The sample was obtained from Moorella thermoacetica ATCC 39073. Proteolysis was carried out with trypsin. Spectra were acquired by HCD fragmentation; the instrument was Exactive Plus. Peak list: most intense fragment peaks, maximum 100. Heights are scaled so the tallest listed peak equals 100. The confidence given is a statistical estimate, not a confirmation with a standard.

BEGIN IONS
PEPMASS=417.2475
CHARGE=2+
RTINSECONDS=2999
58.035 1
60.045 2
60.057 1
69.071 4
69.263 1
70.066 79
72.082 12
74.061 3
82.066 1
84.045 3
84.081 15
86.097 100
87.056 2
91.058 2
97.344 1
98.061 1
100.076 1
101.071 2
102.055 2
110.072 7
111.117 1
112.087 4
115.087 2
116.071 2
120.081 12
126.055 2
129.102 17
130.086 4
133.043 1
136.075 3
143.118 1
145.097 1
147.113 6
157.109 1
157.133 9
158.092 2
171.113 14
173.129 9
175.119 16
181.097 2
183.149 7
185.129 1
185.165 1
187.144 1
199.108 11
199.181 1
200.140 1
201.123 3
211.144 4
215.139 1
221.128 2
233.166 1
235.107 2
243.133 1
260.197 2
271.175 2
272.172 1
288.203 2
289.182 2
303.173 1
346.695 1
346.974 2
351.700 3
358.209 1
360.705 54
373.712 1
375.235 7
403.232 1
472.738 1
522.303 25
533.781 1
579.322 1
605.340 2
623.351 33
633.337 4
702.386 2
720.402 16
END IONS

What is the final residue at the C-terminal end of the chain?
Arginine, written R.

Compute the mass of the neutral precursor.
The value is 832.480 Da, the product of (m/z − 1.00728) and 2.

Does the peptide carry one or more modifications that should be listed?
Negative.

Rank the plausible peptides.
IPTFSLR
Conf.: firm

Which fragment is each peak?
* 175.119 = y1
* 288.203 = y2
* 375.235 = y3
* 522.303 = y4
* 623.351 = y5
* 720.402 = y6
* 360.705 = y6 2+
* 211.144 = b2
* 157.109 = y1-H2O
* 158.092 = y1-NH3
* 271.175 = y2-NH3
* 358.209 = y3-NH3
* 605.340 = y5-H2O
* 303.173 = y5-H2O 2+
* 702.386 = y6-H2O
* 351.700 = y6-H2O 2+
* 183.149 = a2
* 171.113 = int PT-CO
* 173.129 = int SL-CO
* 181.097 = int PT-H2O
* 199.108 = int PT
* 201.123 = int SL
* 235.107 = int FS
* 60.045 = immonium S
* 70.066 = immonium P
* 74.061 = immonium T
* 86.097 = immonium L/I
* 112.087 = immonium R-NH3
* 120.081 = immonium F

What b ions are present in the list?
b2.

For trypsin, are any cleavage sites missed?
None were missed.